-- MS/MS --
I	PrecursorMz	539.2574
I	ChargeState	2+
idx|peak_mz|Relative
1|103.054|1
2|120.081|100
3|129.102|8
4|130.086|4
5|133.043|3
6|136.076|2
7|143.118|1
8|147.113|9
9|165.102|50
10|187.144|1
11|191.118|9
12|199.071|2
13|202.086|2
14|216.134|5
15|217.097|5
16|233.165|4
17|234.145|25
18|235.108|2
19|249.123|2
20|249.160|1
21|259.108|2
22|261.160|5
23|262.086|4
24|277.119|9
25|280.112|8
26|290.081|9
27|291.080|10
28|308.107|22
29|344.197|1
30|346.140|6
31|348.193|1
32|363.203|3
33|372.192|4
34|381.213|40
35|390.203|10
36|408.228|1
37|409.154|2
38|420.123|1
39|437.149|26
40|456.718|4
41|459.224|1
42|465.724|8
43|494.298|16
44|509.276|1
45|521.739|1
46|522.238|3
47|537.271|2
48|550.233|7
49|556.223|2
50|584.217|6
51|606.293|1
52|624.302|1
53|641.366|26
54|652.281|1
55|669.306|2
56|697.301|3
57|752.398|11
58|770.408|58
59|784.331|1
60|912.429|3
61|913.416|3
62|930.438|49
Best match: FC[+57.0215]EFIFSK - almost certain, 99%
Monoisotopic mass: 1076.5001 Da
Mass error: +0.1 ppm
Explained intensity: 83%
Order taken from the database: none
What each peak is: imm F 120.081; y6+ 770.408; y7+ 930.438; y3+ 381.213; y5+ 641.366; b3+ 437.149; y2+ 234.145; b2+ 308.107; y4+ 494.298; y6-H2O+ 752.398; int. EFI 390.203; int. EF 277.119; int. C[+57.0215]E 290.081; y1+ 147.113; a2+ 280.112; y7++ 465.724; y1-H2O+ 129.102; int. C[+57.0215]EFI 550.233; b4+ 584.217; int. FS-H2O 217.097; y2-H2O+ 216.134; int. FI 261.160; y1-NH3+ 130.086; int. EFI-H2O 372.192; int. FI-CO 233.165; int. C[+57.0215]E-CO 262.086; y7-H2O++ 456.718; y3-H2O+ 363.203; imm C(cam) 133.043; b5+ 697.301; y7-H2O+ 912.429; a5+ 669.306; int. EF-CO 249.123; int. EFIF 537.271; a4+ 556.223; int. EF-H2O 259.108; int. FS 235.108; a3+ 409.154; int. FIF 408.228; int. IFS 348.193

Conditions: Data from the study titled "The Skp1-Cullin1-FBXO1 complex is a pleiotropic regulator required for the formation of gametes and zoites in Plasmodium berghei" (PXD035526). The specimen is from Plasmodium berghei anka.